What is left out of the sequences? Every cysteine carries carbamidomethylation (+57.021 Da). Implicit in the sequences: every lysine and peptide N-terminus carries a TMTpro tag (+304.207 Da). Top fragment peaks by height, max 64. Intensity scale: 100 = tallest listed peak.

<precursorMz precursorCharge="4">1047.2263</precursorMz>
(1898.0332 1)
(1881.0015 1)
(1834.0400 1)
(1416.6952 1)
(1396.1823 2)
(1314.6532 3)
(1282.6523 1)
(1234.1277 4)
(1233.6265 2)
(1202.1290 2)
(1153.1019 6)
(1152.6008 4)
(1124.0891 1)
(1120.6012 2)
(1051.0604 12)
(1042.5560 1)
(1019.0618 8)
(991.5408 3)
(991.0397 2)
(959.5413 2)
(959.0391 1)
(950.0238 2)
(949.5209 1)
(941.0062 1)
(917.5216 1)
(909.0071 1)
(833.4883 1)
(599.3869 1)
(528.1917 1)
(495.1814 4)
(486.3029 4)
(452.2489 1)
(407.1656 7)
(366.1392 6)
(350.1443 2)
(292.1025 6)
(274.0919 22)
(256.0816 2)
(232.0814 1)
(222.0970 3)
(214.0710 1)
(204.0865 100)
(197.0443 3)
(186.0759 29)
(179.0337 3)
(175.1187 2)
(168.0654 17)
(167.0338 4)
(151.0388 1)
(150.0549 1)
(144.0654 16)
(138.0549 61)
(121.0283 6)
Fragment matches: 175.1187 y1 +R; 486.3029 y4 +PTL; 599.3869 y5 +L; 833.4883 y7 +SF; 452.2489 b1 +M(+15.99); 138.0549 oxonium HexNAc fragment; 144.0654 oxonium HexNAc fragment; 168.0654 oxonium HexNAc-2H2O; 186.0759 oxonium HexNAc-H2O; 204.0865 oxonium HexNAc; 274.0919 oxonium NeuAc-H2O; 292.1025 oxonium NeuAc; 366.1392 oxonium HexHexNAc; 528.1917 oxonium Hex2HexNAc; 949.5209 Y0++; 1051.0604 Y1++; 1124.0891 Y1+Fuc++; 1233.6265 Y3++; 1314.6532 Y4++; 1898.0332 Y0; 950.0238 Y0++ M+1; 1234.1277 Y3++ M+1
Peptide call: M(+15.99)IENGSLSFLPTLR, glycosylated (about 2288 Da of glycan, composition uncertain)
Reliability: probable, 90%
Observed mass: 4184.876 Da

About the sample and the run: Organism: Homo sapiens. Experimental condition: material: aortic valve leaflet; extract: guanidine HCl extract, glycopeptide enriched (HILIC-Z); multiplexed groups: control valve, noncalcified and calcified regions of diseased valve, pooled reference. Digestion protease: trypsin. Data were collected with HCD fragmentation on Orbitrap Ascend.